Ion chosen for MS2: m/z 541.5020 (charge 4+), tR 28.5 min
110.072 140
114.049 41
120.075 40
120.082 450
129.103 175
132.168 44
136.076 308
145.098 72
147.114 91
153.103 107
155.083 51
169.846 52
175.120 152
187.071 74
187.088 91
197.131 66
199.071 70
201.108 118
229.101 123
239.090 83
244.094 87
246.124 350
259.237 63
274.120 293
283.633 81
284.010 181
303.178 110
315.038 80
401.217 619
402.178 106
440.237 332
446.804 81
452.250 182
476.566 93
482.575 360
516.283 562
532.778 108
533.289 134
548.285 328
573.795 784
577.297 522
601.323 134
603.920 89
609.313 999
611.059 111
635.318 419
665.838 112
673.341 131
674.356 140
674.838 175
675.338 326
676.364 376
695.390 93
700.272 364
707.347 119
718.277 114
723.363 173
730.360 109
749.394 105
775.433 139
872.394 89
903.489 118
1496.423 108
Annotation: y1 at 175.120, y2 at 303.178, y3 at 440.237, y4 at 577.297, y5 at 676.364, y6 at 775.433, y8 at 903.489, y8++ at 452.250, y10++ at 516.283, y11++ at 573.795, y12++ at 609.313, y13++ at 674.838, y14++ at 723.363, y14+++ at 482.575, b2 at 274.120, b3 at 402.178, b7 at 718.277, y18-H2O++ at 872.394, b7-H2O at 700.272, a2 at 246.124, int. AN[Deamidated] at 187.071, int. PM-CO at 201.108, int. PM at 229.101, int. AN[Deamidated]G at 244.094, imm H at 110.072
ID: SWQGDGSPMAN[Deamidated]GAGAVVHHQR
ID confidence: 99%
Modified residues: deamidation on N11; Formula: C90H135N31O30S; Calculated mass: 2161.9712 Da; Matched intensity: 55%; From protein: Epsin-3 (EPN3, Q9H201); Protein's organism: Homo sapiens; Observed mass: 2161.979 Da; Stretches of unproven order: S1-W2, G4-S7, G12-A13, G14-A15

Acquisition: The sample comes from Homo sapiens. The digest was prepared with trypsin. Dissociation method: HCD.